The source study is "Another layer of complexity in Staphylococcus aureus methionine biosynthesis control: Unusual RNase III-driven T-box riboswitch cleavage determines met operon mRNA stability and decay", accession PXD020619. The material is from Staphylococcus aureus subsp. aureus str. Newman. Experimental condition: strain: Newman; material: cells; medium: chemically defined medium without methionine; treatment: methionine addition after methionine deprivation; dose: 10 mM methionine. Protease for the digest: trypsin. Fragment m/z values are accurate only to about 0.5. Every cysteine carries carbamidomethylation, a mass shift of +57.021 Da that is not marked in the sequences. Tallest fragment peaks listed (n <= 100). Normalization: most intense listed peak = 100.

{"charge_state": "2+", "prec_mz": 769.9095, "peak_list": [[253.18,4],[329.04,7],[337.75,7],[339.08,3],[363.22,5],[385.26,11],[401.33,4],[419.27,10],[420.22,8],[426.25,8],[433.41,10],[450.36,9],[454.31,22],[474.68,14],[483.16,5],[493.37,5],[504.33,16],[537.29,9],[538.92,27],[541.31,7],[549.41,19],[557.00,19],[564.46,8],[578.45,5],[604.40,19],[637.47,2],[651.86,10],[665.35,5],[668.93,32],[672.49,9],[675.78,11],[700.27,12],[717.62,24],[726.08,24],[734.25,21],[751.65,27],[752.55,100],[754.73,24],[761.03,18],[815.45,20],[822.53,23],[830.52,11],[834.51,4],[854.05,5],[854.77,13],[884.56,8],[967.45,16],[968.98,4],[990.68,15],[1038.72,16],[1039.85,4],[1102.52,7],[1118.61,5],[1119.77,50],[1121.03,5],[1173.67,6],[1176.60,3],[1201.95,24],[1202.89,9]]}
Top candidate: SNK[Label:13C(6)15N(2)]YANK[Label:13C(6)15N(2)]PAEGHAK[Label:13C(6)15N(2)] 99%
Molecular formula: C47[13C]18H103N15[15N]6O21 | Intensity explained: 27% | Backbone bonds with an ion: 7 of 13 | Protein: Large ribosomal subunit protein uL3 (rplC, A6QJ92) | Protein's organism: Staphylococcus aureus
Fragment ions: 363.22 -> y3, 549.41 -> y5, 717.62 -> y7, 967.45 -> y9, 1038.72 -> y10, 1201.95 -> y11, 822.53 -> b7, 990.68 -> b9, 1119.77 -> b10, 1176.60 -> b11, 761.03 -> precursor-H2O++, 1039.85 -> y10 isotope, 1202.89 -> y11 isotope